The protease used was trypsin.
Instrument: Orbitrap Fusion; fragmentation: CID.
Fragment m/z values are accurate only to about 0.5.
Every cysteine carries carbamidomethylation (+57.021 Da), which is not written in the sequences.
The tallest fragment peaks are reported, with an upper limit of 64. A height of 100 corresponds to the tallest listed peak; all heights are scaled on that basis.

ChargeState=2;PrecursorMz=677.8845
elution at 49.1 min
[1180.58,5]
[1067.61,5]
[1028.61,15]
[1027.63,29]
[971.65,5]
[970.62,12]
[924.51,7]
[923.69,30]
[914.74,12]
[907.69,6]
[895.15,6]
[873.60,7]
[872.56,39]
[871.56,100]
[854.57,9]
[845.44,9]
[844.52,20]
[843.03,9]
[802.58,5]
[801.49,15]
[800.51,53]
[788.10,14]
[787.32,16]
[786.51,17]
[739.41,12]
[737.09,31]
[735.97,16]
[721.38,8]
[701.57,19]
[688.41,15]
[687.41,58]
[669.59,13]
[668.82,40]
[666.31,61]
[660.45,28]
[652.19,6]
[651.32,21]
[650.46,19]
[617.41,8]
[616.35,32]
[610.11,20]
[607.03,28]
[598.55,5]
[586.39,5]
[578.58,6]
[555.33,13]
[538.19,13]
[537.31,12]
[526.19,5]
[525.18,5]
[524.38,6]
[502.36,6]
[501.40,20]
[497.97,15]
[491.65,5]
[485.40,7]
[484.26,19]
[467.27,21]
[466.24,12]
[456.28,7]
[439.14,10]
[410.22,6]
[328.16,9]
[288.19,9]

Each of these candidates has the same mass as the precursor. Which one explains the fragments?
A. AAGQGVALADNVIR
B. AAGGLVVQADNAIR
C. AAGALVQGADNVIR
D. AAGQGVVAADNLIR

AAGQGVALADNVIR, labeled A. Tally of matched b and y ions: 18 for A, 6 for B, 13 for C and 12 for D.

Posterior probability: 99%
Marked peaks: y2 = 288.19 | b4 = 328.16 | a6 = 456.28 | b6-18 = 466.24 | b6-17 = 467.27 | b6 = 484.26 | b6+i = 485.40 | y4 = 501.40 | y4+i = 502.36 | b7-18 = 537.31 | b7 = 555.33 | y11(2+) = 578.58 | y12(2+) = 607.03 | y5 = 616.35 | y5+i = 617.41 | b8-18 = 650.46 | b8-17 = 651.32 | b8-17+i = 652.19 | precursor-18(2+) = 668.82 | y6 = 687.41 | y6+i = 688.41 | b9-18 = 721.38 | b9 = 739.41 | y7 = 800.51 | y7+i = 801.49 | b10 = 854.57 | y8 = 871.56 | y8+i = 872.56 | y9 = 970.62 | y9+i = 971.65 | y10 = 1027.63 | y10+i = 1028.61 | b12 = 1067.61 | b13 = 1180.58